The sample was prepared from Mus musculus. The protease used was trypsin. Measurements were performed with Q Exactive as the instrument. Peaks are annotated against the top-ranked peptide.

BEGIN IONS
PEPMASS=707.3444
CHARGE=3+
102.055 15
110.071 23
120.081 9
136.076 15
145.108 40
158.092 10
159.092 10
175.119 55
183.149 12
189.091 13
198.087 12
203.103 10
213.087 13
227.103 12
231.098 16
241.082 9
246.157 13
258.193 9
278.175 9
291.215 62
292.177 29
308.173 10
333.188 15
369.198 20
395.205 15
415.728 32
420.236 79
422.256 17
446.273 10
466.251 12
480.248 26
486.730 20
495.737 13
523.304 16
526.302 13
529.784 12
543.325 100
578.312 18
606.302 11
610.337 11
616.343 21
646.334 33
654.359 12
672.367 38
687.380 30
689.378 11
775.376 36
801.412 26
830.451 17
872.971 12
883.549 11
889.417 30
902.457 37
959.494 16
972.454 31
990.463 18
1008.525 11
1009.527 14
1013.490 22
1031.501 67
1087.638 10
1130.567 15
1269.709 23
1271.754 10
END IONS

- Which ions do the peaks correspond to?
  102.055 → E immonium
120.081 → F immonium
145.108 → cleaved tag
158.092 → y1-NH3
175.119 → y1
203.103 → internal-ET-CO
213.087 → internal-ET-H2O
227.103 → internal-PE
231.098 → internal-ET
246.157 → y2
292.177 → b1
333.188 → y3
420.236 → b2
446.273 → y4
526.302 → y5-NH3
543.325 → y5
646.334 → b4
654.359 → y6-H2O
672.367 → y6
775.376 → b5
801.412 → y7
889.417 → b6
902.457 → y8
972.454 → b7-H2O
990.463 → b7
1013.490 → y9-H2O
1031.501 → y9
1130.567 → y10

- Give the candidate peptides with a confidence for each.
  (+144.10)-FQPEENTVETEEPLSAR, almost certain, 99%